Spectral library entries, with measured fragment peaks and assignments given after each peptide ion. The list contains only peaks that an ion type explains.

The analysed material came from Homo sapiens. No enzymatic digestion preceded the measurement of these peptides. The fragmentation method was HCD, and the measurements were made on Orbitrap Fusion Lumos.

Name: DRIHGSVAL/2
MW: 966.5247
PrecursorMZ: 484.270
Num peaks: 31
110.071 8 imm. H
132.102 18 y1
143.118 2 internal VA-CO
159.113 4 internal SV-CO
171.113 6 internal VA
187.107 3 internal SV
203.139 22 y2
226.118 8 internal GSV-H2O
244.129 3 internal GSV
251.150 2 internal IH
255.109 2 b2-NH3
261.643 5 b4++
272.135 4 b2
290.154 14 b5++
315.165 4 internal GSVA
324.664 44 b6-H2O++
333.669 100 b6++
374.199 41 b7-H2O++
383.204 60 b7++
409.718 3 b8-H2O++
418.722 32 b8++
494.283 3 a4
522.278 17 b4
579.300 7 b5
638.338 4 a6
648.321 16 b6-H2O
666.332 35 b6
737.406 25 a7
765.401 32 b7
808.443 7 a8
836.437 20 b8
Confidence: 99%

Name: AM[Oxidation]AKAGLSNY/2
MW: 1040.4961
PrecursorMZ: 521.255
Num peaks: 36
136.076 100 imm. Y
155.082 7 b2-CH4SO
182.081 36 y1
219.080 24 b2
279.098 13 y2-NH3
290.117 9 b3
296.124 16 y2
329.183 2 internal AGLS
330.181 3 b7++
364.692 4 b8-H2O++
366.129 5 y3-NH3
370.244 4 internal KAGL
373.697 4 b8++
383.156 9 y3
418.211 5 b4
421.713 3 b9-H2O++
422.205 7 b9-NH3++
425.252 3 b5-CH4SO
430.719 4 b9++
489.254 19 b5
546.268 10 b6
595.357 8 b7-CH4SO
631.360 5 a7
659.356 23 b7
682.390 8 b8-CH4SO
728.378 11 b8-H2O
735.370 2 y7-NH3
746.387 20 b8
752.395 10 y7
796.434 8 b9-CH4SO
805.424 3 y8-H2O
806.406 13 y8-NH3
823.432 44 y8
842.416 3 b9-H2O
843.405 13 b9-NH3
860.430 26 b9
Confidence: 99%

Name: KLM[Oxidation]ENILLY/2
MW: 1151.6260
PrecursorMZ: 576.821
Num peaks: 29
136.076 33 imm. Y
182.081 50 y1
199.181 7 internal IL-CO
227.175 6 internal IL
228.135 2 internal NI
242.186 2 b2
295.165 30 y2
316.658 3 b5++
373.199 4 b6++
389.222 3 b3
504.212 8 internal LM[Oxidation]EN
518.266 2 b4
568.310 3 p-NH3++
615.282 8 b5-NH3
632.307 19 b5
681.392 8 b6-CH4SO
717.398 11 a6
727.379 3 b6-H2O
728.365 17 b6-NH3
745.392 100 b6
794.478 21 b7-CH4SO
830.481 12 a7
840.465 3 b7-H2O
841.452 15 b7-NH3
858.476 79 b7
907.562 10 b8-CH4SO
943.569 5 a8
954.537 3 b8-NH3
971.560 23 b8
Confidence: 99%

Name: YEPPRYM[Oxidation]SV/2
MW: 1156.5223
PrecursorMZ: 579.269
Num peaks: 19
118.086 1 y1
136.076 45 imm. Y
187.107 3 y2-H2O
205.118 4 y2
265.118 58 a2
293.113 25 b2
401.216 31 y7-CH4SO++
424.210 4 y7-H2O++
433.216 100 y7++
607.319 1 y5-CH4SO
661.314 3 internal PPRYM[Oxidation]
671.317 4 y5
704.374 10 y6-CH4SO
750.363 2 y6-H2O
768.372 35 y6
801.427 43 y7-CH4SO
847.417 2 y7-H2O
865.424 95 y7
976.456 2 y8-H2O
Confidence: 99%